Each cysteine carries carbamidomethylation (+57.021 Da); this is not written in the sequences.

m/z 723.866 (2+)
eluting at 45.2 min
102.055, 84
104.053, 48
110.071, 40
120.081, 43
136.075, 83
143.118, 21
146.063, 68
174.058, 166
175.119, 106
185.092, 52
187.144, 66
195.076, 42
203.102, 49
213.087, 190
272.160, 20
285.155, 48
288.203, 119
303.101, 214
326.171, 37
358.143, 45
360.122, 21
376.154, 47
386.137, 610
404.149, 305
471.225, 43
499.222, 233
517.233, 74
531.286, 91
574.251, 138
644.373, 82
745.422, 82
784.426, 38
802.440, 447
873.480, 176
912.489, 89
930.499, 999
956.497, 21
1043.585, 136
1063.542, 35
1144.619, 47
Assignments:
175.119 y1 +R
288.203 y2 +L
531.286 y4 +NE
644.373 y5 +I
745.422 y6 +T
802.440 y7 +G
873.480 y8 +A
930.499 y9 +G
1043.585 y10 +L
174.058 b1 +[+42.0106]-M
303.101 b2 +E
404.149 b3 +T
517.233 b4 +L
574.251 b5 +G
784.426 y7-H2O
912.489 y9-H2O
386.137 b3-H2O
499.222 b4-H2O
146.063 a1
376.154 a3
272.160 TLG internal
102.055 imm E
104.053 imm M
Shortlist:
1. [+42.0106]-METLGAGTINELR (99%)
Modifications: acetylation on the N-terminus
Molecular formula: C60H103N17O22S
Calculated mass: 1445.7184 Da
Explained intensity: 83%
Cleavages seen: 11 of 12
Source protein: Protein bicaudal D (NEZAVI_LOCUS3590, A0A9P0E725)
Observed mass: 1445.717 Da
Residues the ladder does not order: N10-E11

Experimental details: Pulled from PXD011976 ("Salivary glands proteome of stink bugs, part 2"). The sample derives from Nezara viridula. Proteins were subjected to digestion with trypsin. Instrument used: Q Exactive Plus.